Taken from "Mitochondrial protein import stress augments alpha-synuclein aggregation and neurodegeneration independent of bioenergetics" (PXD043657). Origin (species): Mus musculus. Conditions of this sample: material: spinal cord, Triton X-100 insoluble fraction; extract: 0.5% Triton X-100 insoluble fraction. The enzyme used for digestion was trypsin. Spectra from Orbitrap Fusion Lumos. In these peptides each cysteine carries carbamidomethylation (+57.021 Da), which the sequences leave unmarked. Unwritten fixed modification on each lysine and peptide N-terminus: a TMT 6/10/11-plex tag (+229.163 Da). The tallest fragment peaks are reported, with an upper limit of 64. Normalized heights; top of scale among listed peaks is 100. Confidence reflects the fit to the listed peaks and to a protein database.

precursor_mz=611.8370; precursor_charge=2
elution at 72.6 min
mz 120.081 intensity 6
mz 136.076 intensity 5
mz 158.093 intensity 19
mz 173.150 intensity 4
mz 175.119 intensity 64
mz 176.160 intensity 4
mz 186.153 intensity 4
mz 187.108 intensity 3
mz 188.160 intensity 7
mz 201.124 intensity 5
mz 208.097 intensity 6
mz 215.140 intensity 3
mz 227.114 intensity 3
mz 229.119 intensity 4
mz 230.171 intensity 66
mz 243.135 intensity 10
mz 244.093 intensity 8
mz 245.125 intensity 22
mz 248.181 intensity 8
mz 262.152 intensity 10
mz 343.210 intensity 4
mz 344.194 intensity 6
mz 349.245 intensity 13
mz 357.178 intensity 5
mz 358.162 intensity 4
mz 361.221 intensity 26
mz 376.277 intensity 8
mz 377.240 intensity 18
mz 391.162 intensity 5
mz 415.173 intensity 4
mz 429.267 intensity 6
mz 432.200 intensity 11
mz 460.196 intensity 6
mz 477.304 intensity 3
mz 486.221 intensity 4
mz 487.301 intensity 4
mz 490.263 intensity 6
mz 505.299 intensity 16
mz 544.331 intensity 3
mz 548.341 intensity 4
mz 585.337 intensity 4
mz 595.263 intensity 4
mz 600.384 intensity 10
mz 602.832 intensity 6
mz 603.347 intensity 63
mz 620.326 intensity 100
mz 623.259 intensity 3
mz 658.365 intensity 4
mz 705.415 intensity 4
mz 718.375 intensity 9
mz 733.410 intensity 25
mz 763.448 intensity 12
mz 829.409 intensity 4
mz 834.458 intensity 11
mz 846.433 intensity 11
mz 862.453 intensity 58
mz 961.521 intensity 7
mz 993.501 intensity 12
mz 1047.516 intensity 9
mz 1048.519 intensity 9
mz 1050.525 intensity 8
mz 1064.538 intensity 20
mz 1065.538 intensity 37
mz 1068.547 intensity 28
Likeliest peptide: FQDIEVSR
Est. probability: 0.99
Modifications: only the fixed ones; Precursor error: +3.1 ppm; Bond coverage: 7 of 7; Source protein: Leucine-rich repeat LGI family member 2 (Lgi2, Q8K4Z0); Neutral mass: 1221.659 Da
Assignments: 175.119 y1 +R, 262.152 y2 +S, 361.221 y3 +V, 490.263 y4 +E, 603.347 y5 +I, 718.375 y6 +D, 846.433 y7 +Q, 377.240 b1 +F, 505.299 b2 +Q, 620.326 b3 +D, 733.410 b4 +I, 862.453 b5 +E, 961.521 b6 +V, 158.093 y1-NH3, 245.125 y2-NH3, 343.210 y3-H2O, 344.194 y3-NH3, 585.337 y5-H2O, 829.409 y7-NH3, 349.245 a1, 477.304 a2, 705.415 a4, 834.458 a5, 602.832 precursor-H2O++, 187.108 int. VS, 201.124 int. DI-CO, 215.140 int. IE-CO, 229.119 int. DI, 243.135 int. IE, 244.093 int. QD, 357.178 int. QDI, 358.162 int. DIE, 486.221 int. QDIE, 120.081 Imm-F, 230.171 tag ion